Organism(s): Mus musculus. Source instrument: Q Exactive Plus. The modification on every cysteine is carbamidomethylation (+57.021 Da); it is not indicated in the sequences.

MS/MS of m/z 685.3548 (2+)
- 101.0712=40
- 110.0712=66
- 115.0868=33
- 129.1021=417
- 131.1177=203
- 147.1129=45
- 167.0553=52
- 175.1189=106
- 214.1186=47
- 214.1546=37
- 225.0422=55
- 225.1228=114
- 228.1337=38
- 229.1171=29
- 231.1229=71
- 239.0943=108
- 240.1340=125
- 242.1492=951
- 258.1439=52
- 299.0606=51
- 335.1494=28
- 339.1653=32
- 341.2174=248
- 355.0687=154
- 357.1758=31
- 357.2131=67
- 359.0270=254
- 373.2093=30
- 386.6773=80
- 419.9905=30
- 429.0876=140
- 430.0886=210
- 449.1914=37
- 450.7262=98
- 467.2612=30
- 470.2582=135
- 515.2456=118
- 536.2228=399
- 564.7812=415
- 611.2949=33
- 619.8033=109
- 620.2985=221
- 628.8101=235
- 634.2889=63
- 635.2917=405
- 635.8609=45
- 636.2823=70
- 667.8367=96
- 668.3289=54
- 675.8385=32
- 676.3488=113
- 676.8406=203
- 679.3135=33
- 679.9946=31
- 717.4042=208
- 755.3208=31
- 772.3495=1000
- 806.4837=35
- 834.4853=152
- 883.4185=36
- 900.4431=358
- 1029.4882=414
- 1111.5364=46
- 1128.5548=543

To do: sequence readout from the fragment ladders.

Precursor (2+) at m/z 685.3548: neutral mass 1368.695 Da.

The y ladder begins at 19.018 (water plus a proton) and is read from the C-terminus:
y1 175.1189: +156.1011 = R
y2 335.1494: +160.0305 = C(+57.02)
y3 449.1914: +114.0420 = N
y4 536.2228: +87.0314 = S
y5 635.2917: +99.0689 = V
y6 772.3495: +137.0578 = H
y7 900.4431: +128.0936 = K
y8 1029.4882: +129.0451 = E
y9 1128.5548: +99.0666 = V
How far from the last y ion to MH+? 241.15 = a gap, perhaps L/I + Q

b ions: N-terminus first, starting mass one proton (1.007):
b2 242.1492: +241.1419 = a gap, perhaps L/I + Q
b3 341.2174: +99.0682 = V
b4 470.2582: +129.0408 = E
b ion 834.4853: +364.2271 = residues not identified by this step

Together the steps give <241.1419>VEKHVSNCR, with each open stretch written as its mass.

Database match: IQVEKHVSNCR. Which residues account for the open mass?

IQ accounts for the 241.1419 gap (calc. 241.143).
Whole peptide: calculated 1368.693 Da, measured 1368.695.

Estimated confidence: firm
Fragment matches:
175.1189,y1 +R
335.1494,y2 +C
449.1914,y3 +N
536.2228,y4 +S
635.2917,y5 +V
772.3495,y6 +H
386.6773,y6^2
900.4431,y7 +K
450.7262,y7^2
1029.4882,y8 +E
515.2456,y8^2
1128.5548,y9 +V
564.7812,y9^2
628.8101,y10^2 +Q
242.1492,b2 +IQ
341.2174,b3 +V
470.2582,b4 +E
834.4853,b7 +KHV
755.3208,y6-NH3
883.4185,y7-NH3
1111.5364,y9-NH3
619.8033,y10-H2O^2
620.2985,y10-NH3^2
225.1228,b2-NH3
717.4042,b6-H2O
214.1546,a2
806.4837,a7
676.3488,p-H2O^2
676.8406,p-NH3^2
228.1337,internal QV
229.1171,internal VE
240.1340,internal EK-H2O
258.1439,internal EK
339.1653,internal QVE-H2O
357.1758,internal QVE
357.2131,internal VEK
101.0712,imm. Q
110.0712,imm. H